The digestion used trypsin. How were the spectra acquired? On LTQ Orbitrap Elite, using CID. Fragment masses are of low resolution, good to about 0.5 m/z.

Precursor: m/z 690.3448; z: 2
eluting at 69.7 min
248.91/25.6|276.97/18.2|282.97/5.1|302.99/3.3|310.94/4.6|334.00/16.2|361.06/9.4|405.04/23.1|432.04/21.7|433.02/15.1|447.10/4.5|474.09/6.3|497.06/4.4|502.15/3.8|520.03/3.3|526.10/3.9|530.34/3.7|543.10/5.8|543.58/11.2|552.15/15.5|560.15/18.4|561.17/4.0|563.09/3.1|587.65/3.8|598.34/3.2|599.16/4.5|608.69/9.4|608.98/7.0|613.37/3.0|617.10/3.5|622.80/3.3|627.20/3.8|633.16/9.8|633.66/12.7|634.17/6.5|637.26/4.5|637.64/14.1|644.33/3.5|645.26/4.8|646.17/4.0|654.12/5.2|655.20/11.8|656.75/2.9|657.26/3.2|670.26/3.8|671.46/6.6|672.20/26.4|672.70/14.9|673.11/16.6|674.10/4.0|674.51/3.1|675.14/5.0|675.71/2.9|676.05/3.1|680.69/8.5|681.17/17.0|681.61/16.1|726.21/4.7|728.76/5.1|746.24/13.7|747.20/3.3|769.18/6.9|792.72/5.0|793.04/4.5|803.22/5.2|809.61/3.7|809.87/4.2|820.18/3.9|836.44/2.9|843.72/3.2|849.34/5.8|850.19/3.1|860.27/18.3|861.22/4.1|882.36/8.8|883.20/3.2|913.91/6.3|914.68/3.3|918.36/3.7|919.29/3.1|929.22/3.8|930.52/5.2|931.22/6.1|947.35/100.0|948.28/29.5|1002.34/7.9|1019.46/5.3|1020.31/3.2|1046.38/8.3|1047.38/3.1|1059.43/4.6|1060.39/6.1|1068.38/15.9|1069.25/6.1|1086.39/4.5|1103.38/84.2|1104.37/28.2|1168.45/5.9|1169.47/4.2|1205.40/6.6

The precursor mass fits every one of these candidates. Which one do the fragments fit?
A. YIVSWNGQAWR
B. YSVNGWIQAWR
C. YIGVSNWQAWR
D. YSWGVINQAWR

Answer: C, YIGVSNWQAWR.

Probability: 0.99
Labelled peaks: 947.35: y7, 1103.38: y9, 1104.37: y9 M+1, 248.91: a2, 405.04: a4, 432.04: y3, 560.15: y4, 860.27: y6, 276.97: b2, 681.17: precursor-H2O++, 334.00: b3, 552.15: y9++, 746.24: y5, 608.69: y10++, 361.06: y2, 1046.38: y8, 1002.34: b9-NH3, 1205.40: b10, 931.22: b8-NH3, 1019.46: b9, 803.22: b7-NH3, 1086.39: y9-NH3, 861.22: y6 M+1, 561.17: y4 M+1, 820.18: b7, 502.15: b5-H2O, 617.10: b6-NH3, 747.20: y5 M+1, 520.03: b5, 1020.31: b9 M+1, 1047.38: y8 M+1